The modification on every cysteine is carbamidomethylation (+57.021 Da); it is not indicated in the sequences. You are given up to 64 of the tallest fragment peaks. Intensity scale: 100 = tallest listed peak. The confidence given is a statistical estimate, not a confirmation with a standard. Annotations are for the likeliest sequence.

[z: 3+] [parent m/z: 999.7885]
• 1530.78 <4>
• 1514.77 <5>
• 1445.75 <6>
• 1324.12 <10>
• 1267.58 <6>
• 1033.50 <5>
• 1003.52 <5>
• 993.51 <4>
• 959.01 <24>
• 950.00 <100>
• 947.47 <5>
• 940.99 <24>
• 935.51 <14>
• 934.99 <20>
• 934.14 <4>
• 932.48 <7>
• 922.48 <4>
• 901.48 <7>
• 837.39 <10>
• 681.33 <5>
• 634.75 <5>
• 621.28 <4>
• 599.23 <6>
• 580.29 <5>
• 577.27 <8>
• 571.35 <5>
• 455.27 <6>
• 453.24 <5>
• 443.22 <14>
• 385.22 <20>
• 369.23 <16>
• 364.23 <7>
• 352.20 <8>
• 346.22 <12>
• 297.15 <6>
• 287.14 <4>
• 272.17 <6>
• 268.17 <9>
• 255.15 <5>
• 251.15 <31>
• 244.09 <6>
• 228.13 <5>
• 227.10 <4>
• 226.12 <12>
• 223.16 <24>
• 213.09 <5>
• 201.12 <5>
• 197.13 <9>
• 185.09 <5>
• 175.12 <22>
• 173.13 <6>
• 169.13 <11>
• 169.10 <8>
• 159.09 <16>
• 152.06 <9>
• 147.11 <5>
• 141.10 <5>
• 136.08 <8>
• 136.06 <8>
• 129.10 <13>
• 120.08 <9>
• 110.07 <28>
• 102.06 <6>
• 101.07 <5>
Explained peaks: 101.07 = Q immonium; 102.06 = E immonium; 110.07 = H immonium; 443.22 = y4; 580.29 = y5; 599.23 = b11 2+; 621.28 = b13-H3PO4 2+; 634.75 = b12 2+; 681.33 = y6; 922.48 = y9; 993.51 = y10; 1267.58 = y27 2+; 1445.75 = y15
First choice: KAS[+79.9663]PDVEM[+15.9949]ADGAAAAAPVANAAAAVTHPQAQ (probable)
Monoisotopic mass: 2996.3699 Da; Explained intensity: 15%; Cleavages seen: 9 of 30; Protein's organism: Neurospora crassa; Precursor neutral mass: 2996.344 Da; Peptide ends: one end was not made by the enzyme; Residues the ladder does not order: K1-P4, D5-G11, P17-A21, A23-V25, P28-Q31

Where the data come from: The sample material stems from Neurospora crassa. Protease for the digest: trypsin. The experiment used Q Exactive as its mass spectrometer.